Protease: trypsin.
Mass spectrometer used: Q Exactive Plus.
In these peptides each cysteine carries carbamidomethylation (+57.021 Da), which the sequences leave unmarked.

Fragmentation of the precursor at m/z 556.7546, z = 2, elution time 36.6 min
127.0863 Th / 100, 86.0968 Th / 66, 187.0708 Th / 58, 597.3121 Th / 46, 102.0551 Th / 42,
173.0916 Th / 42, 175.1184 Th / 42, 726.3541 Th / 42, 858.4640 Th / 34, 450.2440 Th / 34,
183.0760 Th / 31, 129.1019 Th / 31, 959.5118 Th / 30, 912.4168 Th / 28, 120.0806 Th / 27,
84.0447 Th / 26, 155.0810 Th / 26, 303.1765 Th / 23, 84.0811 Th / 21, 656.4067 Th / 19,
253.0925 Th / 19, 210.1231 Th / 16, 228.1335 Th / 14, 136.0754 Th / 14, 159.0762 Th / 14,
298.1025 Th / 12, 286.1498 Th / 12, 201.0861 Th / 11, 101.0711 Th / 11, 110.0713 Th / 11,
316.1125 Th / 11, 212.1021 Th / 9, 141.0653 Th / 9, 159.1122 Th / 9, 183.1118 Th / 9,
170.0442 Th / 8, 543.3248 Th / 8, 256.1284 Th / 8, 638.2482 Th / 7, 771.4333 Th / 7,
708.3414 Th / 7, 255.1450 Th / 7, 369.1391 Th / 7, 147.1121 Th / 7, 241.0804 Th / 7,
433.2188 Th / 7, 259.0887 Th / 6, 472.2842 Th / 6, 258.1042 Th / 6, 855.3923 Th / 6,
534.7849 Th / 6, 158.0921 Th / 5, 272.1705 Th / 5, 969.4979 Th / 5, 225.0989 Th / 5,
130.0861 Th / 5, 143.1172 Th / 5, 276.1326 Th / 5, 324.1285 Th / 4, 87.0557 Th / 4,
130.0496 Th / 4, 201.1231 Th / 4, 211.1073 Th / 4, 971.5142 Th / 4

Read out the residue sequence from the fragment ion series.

Converting the precursor at m/z 556.7546 (2+) to neutral mass gives 1111.495 Da.

Take water plus a proton (19.018) as the start and read the y series from the C-terminus:
y1 175.1184: +156.1006 = R
y2 303.1765: +128.0581 = Q
y3 450.2440: +147.0675 = F
y4 597.3121: +147.0681 = F
y5 726.3541: +129.0420 = E
y6 855.3923: +129.0382 = E
y7 912.4168: +57.0245 = G
From the end of the y ladder to the whole peptide (MH+): 200.09 = a gap that could be A + E

Stepping through the b ions from the N-terminus, beginning from a proton (1.007):
b2 201.0861: +200.0788 = a gap that could be A + E
b3 258.1042: +57.0181 = G

Combined: <gap 200.0788>GEEFFQR. These steps give only the mass of each gap.

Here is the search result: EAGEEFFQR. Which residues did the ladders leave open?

The gap of 200.0788 is EA, calculated 200.080.
The whole peptide comes to 1111.493 Da, against 1111.495 measured.

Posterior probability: 99%
What each peak is: 84.0447: E-H2O immonium, 101.0711: Q immonium, 102.0551: a1, 120.0806: F immonium, 158.0921: y1-NH3, 173.0916: a2, 175.1184: y1, 183.0760: b2-H2O, 201.0861: b2, 258.1042: b3, 286.1498: y2-NH3, 298.1025: int(GEE-H2O), 303.1765: y2, 316.1125: int(GEE), 369.1391: b4-H2O, 433.2188: y3-NH3, 450.2440: y3, 597.3121: y4, 708.3414: y5-H2O, 726.3541: y5, 855.3923: y6, 912.4168: y7